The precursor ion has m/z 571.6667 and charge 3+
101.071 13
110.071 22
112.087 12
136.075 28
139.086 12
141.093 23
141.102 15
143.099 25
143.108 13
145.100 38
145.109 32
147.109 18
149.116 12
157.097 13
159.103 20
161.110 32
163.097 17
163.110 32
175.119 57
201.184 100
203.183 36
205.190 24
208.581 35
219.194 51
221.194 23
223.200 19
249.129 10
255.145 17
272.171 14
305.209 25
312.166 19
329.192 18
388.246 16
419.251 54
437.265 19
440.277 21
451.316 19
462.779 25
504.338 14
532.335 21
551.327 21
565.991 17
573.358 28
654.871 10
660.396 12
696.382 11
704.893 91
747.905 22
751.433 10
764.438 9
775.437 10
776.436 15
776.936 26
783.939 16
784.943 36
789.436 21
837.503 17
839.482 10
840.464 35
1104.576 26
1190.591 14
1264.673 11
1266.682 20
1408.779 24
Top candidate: [iTRAQ8plex]-NIQEYK[iTRAQ8plex]GPR (confidence 0.99)
PTMs: an iTRAQ 8-plex tag on the N-terminus and an iTRAQ 8-plex tag on K6; Mass error: -2.8 ppm; Bond coverage: 7 of 8; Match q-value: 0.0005
Peak annotations: 175.119 -> y1+, 419.251 -> b1+, 136.075 -> imm. Y, 305.209 -> tag ion, 462.779 -> y5++, 789.436 -> b4+, 532.335 -> b2+, 312.166 -> y3-NH3+, 329.192 -> y3+, 565.991 -> parent-NH3+++, 255.145 -> y2-NH3+, 272.171 -> y2+, 504.338 -> a2+, 101.071 -> imm. Q, 112.087 -> imm. R-NH3, 660.396 -> b3+

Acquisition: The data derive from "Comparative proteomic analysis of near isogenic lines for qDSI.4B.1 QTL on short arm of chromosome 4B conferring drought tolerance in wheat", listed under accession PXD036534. The sample under study is from Triticum aestivum. Sample details: strain: near-isogenic line pair qDSI.4B.1-8; material: flag leaf; time: 7 days after anthesis; fraction: 8. Enzyme: trypsin. Run on Q Exactive HF.